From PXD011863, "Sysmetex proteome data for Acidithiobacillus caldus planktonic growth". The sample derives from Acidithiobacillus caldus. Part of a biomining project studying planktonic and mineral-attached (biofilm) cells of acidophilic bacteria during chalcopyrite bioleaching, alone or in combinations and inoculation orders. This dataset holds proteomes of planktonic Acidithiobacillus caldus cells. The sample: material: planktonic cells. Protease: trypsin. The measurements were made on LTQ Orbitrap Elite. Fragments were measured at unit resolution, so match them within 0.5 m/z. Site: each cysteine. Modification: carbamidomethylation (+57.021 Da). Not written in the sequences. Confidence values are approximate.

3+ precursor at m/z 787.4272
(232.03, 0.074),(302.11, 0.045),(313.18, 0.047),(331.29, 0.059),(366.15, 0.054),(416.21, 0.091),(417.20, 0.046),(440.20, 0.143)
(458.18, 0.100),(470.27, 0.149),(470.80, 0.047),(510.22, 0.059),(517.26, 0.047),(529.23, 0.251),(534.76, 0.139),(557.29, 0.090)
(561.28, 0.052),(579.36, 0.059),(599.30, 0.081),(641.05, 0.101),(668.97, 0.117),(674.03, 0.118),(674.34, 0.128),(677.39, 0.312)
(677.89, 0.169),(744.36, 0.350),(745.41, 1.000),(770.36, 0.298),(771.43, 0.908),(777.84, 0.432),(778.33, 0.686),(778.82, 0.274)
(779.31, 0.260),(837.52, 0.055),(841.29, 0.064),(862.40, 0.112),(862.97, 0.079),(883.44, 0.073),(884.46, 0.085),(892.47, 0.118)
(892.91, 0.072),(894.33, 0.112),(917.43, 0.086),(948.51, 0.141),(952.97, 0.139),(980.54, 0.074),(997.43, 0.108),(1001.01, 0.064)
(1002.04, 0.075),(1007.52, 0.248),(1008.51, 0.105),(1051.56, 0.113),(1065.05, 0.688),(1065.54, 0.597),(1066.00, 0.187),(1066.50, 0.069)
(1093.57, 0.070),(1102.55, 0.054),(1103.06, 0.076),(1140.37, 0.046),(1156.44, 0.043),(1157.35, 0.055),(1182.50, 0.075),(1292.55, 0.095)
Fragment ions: 232.03 = y2, 313.18 = a4, 440.20 = b5, 470.27 = y8^2, 534.76 = y9^2, 557.29 = y5, 599.30 = y10^2, 641.05 = y16^3, 674.34 = y17^3, 677.39 = y11^2, 745.41 = b8-H2O, 883.44 = y15-H2O^2, 892.47 = b9 or y15^2, 1007.52 = b10, 1008.51 = b10 isotope, 1065.05 = b19^2, 1093.57 = b20^2, 1292.55 = b12
Best candidate: LAGVVHSVEDREELLRPVEGR
Probability: 0.99
Elemental formula: C101H170N32O33
Monoisotopic mass: 2359.2608 Da
Error: -0.4 ppm
Share of listed intensity explained: 34%
Bond coverage: 9 of 20
Neutral mass: 2359.260 Da
Order not fixed by the main ion series: L1-V4, H6-D10, L14-R16, P17-E19